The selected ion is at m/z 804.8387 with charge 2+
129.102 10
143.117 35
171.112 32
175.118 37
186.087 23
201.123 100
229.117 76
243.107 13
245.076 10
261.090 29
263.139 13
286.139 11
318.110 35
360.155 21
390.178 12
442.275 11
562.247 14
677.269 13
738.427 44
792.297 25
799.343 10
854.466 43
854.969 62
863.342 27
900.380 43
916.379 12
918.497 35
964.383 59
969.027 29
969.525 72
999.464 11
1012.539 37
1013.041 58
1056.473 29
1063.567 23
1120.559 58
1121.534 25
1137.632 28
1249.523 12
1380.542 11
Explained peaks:
129.102,y1-H2O
201.123,a2
229.117,b2
286.139,internal EGV
318.110,internal MEG
360.155,b3
562.247,y4
677.269,y5
792.297,y6
799.343,y7-CH4SO
863.342,y7
900.380,y8-CH4SO
964.383,y8
1056.473,y10-CH4SO
1249.523,y11
1380.542,y12
ID: DIMEGVTADDHMM(ox)K
Est. probability: 55%
Also possible: DIMEGVTADDHM(ox)MK (45%)
The peaks do not settle the modification site.
Observed mass: 1607.663 Da

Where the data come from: The sample was taken from Mus musculus. Recorded for this sample: strain: Pkd1 flox/flox; Pax8rtTA; TetOCre; material: primary kidney cell culture; extract: anti-Anks3 immunoprecipitate, 75 kDa gel band. The digesting enzyme was trypsin. The spectra were recorded on Q Exactive Plus.